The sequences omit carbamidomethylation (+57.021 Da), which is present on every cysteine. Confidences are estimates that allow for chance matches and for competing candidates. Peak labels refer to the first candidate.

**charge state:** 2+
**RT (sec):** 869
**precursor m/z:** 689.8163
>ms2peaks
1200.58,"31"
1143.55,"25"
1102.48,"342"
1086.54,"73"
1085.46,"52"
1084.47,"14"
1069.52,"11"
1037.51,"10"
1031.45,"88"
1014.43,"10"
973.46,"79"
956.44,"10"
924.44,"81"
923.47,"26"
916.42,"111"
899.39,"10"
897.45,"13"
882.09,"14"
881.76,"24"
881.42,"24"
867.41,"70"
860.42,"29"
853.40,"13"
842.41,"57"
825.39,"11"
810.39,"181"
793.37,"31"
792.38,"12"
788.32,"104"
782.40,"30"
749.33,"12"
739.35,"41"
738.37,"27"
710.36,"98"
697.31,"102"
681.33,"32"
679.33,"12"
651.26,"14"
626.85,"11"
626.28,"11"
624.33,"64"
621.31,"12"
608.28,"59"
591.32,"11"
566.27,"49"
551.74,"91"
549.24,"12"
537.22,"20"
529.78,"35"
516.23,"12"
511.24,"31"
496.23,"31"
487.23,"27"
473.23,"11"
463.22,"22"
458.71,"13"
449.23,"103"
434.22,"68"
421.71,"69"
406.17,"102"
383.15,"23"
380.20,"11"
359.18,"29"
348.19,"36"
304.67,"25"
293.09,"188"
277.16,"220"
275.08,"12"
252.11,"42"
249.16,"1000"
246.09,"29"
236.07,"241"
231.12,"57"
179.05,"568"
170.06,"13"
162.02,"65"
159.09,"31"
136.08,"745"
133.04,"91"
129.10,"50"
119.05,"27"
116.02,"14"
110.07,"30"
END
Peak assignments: y1 +C = 179.05; y2 +G = 236.07; y3 +G = 293.09; y4 +L = 406.17; y5 +M = 537.22; y6 +N = 651.26; y7 +H = 788.32; y8 +K = 916.42; y8^2 = 458.71; y9 +D = 1031.45; y9^2 = 516.23; y10 +A = 1102.48; y10^2 = 551.74; y11^2 +I = 608.28; b2 +YI = 277.16; b3 +A = 348.19; b4 +D = 463.22; b5 +K = 591.32; b7 +HN = 842.41; b7^2 = 421.71; b8 +M = 973.46; b8^2 = 487.23; b9 +L = 1086.54; b10 +G = 1143.55; b11 +G = 1200.58; y3-H2O = 275.08; y8-NH3 = 899.39; y10-H2O = 1084.47; y10-NH3 = 1085.46; b6-H2O = 710.36; b7-NH3 = 825.39; b8-NH3 = 956.44; b9-NH3 = 1069.52; a2 = 249.16; int(NM) = 246.09; int(HN) = 252.11; int(NML) = 359.18; int(KHN) = 380.20; int(HNM) = 383.15; int(HNML) = 496.23; int(KHNM) = 511.24; immonium H = 110.07; immonium C(cam) = 133.04; immonium Y = 136.08
Assignment: YIADKHNMLGGC (almost certain)
Formula: C58H91N17O18S2
Monoisotopic mass: 1377.6169 Da
Precursor error: +0.8 ppm
Matched intensity: 77%
Cleavages seen: 11 of 11
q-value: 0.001
Protein match: Glutathione S-transferase class-mu 26 kDa isozyme (P08515)
Position in protein: 74-85
Taxon: Schistosoma japonicum
Precursor neutral mass: 1377.618 Da
Specificity: one end was not made by the enzyme
Order not shown by the fragments: none

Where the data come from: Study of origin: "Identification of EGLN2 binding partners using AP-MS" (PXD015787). Sample from Homo sapiens. Conditions of this sample: material: cell lysate GST pull-down; extract: GST affinity purification, tryptic peptides. The protease here was trypsin. Instrument: Q Exactive; fragmentation: HCD.